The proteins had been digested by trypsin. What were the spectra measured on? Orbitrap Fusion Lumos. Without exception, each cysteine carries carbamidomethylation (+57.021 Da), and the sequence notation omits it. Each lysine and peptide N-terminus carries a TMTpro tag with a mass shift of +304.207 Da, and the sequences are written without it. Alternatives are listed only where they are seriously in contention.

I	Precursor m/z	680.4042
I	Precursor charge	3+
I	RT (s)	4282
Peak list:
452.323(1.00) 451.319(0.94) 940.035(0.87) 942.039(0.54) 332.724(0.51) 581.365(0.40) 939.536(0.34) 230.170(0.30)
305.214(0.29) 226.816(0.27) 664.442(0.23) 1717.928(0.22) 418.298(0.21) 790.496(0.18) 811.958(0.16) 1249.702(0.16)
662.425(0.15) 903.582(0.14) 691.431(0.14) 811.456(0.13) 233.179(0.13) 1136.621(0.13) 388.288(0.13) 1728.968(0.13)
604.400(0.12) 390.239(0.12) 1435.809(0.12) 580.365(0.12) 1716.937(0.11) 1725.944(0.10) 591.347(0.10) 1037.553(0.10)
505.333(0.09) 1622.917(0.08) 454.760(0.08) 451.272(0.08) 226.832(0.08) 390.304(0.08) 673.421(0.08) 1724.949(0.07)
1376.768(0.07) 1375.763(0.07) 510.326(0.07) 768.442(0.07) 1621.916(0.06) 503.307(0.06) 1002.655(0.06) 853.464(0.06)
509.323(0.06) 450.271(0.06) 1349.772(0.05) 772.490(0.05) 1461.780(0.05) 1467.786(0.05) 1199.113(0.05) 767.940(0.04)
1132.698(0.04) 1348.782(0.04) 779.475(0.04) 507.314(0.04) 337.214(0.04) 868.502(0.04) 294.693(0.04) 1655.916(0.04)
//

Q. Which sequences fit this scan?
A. LSVSVLVEEDGKR (firm, 99%)

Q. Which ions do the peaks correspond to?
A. cleaved tag (305.214); y3^2 (332.724); y4^2 (390.239); a1 (390.304); b1 (418.298); y5^2 (454.760); b2 (505.333); b3 (604.400); y3 (664.442); b4-18 (673.421); b4 (691.431); y11^2 (767.940); y11^2 13C (768.442); b5-18 (772.490); y4 (779.475); b5 (790.496); y12^2 (811.456); y12^2 13C (811.958); b6 (903.582); b7 (1002.655); y6 (1037.553); y7 (1136.621); y8 (1249.702); y9 (1348.782); b10 (1375.763); b10 13C (1376.768); y10 (1435.809); y12 (1621.916); y12 13C (1622.917)

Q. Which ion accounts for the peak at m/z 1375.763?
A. m/z 1375.763 is labelled b10, which refers to the first 10 residues (LSVSVLVEED), charge 1+.

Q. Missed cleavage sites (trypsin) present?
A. The number of missed sites is 1: after K12.